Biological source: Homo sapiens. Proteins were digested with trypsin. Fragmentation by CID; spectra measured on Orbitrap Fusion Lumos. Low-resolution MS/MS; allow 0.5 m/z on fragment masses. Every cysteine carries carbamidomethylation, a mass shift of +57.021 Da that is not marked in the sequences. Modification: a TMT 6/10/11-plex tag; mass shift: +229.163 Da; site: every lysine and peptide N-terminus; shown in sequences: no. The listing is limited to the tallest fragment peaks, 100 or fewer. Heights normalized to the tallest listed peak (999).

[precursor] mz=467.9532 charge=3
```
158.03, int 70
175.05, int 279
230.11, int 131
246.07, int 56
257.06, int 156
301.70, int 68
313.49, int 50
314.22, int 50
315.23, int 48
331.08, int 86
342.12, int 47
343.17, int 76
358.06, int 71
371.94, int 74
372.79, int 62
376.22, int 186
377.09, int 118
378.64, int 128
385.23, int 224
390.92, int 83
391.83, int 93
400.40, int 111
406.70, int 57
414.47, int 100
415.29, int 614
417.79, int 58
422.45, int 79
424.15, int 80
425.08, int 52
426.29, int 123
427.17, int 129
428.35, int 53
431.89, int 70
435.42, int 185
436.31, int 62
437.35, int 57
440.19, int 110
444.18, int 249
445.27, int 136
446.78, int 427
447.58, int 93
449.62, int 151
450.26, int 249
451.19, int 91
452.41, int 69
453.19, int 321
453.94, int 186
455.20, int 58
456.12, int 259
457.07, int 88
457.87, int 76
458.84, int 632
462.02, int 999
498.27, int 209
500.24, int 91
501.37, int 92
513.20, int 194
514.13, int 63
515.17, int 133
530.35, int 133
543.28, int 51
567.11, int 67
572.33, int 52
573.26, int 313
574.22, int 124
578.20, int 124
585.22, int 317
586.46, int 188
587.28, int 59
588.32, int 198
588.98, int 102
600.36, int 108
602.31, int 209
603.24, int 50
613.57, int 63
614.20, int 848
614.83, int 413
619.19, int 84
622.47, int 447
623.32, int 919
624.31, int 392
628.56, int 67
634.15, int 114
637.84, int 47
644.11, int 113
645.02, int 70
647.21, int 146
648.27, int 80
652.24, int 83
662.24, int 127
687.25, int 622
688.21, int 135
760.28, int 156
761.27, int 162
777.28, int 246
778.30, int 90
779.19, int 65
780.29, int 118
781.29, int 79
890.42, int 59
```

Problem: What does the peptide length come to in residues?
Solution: The peptide is 10 residues long.

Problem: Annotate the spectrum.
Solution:
y1-NH3+: 158.03
y1+: 175.05
y5++: 301.70
y2+: 331.08
b1+: 343.17
y6++: 358.06
b5-H2O++: 391.83
y7++: 415.29
y3-NH3+ or b2-NH3+: 427.17
y3+ or b2+: 444.18
precursor-H2O+++: 462.02
y4-NH3+: 498.27
y4+: 515.17
y9++: 530.35
b3+: 573.26
b3+ isotope: 574.22
y5+: 602.31
y5+ isotope: 603.24
b9++: 614.20
b4+: 687.25
b4+ isotope: 688.21

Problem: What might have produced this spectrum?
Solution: LTENLSALRR
Reliability: 0.99

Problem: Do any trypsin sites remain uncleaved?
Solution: Missed after R9; count 1.

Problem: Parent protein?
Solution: Protein bicaudal D homolog 2 (BICD2, Q8TD16), residues 390 to 399.